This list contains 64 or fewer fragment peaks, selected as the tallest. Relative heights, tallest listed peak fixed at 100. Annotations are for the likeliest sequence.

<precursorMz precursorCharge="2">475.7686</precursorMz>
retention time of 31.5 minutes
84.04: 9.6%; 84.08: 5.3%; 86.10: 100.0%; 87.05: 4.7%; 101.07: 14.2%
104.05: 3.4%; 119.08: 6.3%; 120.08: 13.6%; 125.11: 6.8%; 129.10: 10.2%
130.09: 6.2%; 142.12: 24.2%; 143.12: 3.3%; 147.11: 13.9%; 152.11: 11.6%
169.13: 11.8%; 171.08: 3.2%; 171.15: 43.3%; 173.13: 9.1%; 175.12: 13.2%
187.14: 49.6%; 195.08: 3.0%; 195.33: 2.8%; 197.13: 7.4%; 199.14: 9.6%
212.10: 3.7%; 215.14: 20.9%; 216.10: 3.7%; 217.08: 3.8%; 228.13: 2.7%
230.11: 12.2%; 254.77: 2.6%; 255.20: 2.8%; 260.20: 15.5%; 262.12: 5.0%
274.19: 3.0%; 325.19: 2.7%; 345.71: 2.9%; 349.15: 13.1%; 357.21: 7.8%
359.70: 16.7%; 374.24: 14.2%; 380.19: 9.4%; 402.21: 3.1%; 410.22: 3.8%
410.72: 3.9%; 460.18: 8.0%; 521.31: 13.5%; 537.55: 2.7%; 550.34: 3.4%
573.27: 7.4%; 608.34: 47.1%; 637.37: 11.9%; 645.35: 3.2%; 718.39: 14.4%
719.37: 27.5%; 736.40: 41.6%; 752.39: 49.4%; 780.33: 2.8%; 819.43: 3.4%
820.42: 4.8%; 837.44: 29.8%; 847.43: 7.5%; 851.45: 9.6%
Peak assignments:
y1 147.11
y2 260.20
y3 374.24
y4 521.31
y5 608.34
y6 736.40
y7 837.44
b2 215.14
y1-H2O 129.10
y1-NH3 130.09
y3-NH3 357.21
y6-H2O 718.39
y6-NH3 719.37
y6-H2O^2+ 359.70
y7-H2O 819.43
y7-NH3 820.42
y7-H2O^2+ 410.22
b2-H2O 197.13
b3-H2O 325.19
a2 187.14
internal TQ-H2O 212.10
internal QS 216.10
internal NL 228.13
internal TQ 230.11
internal FN 262.12
internal SFN 349.15
imm Q-NH3 84.04
imm K-NH3 84.08
imm L/I 86.10
imm N 87.05
imm Q 101.07
imm F 120.08
Top hit: LTQSFNLK [0.99]
Formula: C43H71N11O13
Precursor error: -0.7 ppm
Bond coverage: 7 of 7
Taxon: Arabidopsis thaliana

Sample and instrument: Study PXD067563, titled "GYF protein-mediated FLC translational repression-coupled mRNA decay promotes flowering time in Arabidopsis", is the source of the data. The analysed material came from Arabidopsis thaliana. Conditions of this sample: material: seedlings; time: 1 week old; genotype: wild type; treatment: GFP-Trap pull-down; extract: GFP-Trap immunoprecipitate, on-bead digest. Proteolytic enzyme: trypsin. How were the spectra acquired? On Orbitrap Eclipse, using HCD.